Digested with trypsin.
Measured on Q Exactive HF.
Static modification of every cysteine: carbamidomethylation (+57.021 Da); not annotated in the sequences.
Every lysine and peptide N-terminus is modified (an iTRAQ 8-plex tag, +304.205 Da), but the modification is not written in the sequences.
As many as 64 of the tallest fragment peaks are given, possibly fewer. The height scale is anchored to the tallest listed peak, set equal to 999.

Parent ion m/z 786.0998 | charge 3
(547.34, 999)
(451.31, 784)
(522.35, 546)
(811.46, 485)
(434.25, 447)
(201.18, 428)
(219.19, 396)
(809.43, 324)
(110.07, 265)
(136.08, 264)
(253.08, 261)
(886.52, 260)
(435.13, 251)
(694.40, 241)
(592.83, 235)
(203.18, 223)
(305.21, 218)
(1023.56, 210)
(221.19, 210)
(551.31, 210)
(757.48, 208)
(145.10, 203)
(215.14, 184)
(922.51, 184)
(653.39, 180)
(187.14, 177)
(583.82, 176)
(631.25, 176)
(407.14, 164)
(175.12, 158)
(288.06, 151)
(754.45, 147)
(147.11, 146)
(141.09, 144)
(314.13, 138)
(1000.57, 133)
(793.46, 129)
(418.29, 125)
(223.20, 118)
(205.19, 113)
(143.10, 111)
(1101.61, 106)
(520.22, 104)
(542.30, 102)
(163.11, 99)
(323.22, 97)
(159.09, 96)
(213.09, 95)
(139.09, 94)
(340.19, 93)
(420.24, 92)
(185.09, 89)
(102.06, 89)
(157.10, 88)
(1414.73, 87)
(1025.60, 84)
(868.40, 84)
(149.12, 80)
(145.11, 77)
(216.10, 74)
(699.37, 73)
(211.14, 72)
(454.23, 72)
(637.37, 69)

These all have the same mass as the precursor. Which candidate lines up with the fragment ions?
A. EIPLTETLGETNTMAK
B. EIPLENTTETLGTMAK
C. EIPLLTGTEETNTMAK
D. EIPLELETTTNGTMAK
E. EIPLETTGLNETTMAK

B
Counting the matched b and y ions gives 7 for A, 12 for B, 7 for C, 9 for D and 8 for E.

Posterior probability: 99%
Peak labels:
ion	m/z
immonium E	102.06
int PLE	340.19
b1	434.25
y1	451.31
int PLEN	454.23
y2	522.35
b2	547.34
y3	653.39
y4	754.45
b4	757.48
y5-H2O	793.46
y5	811.46
b5	886.52
b6	1000.57
y7	1025.60
b7	1101.61
b10-H2O	1414.73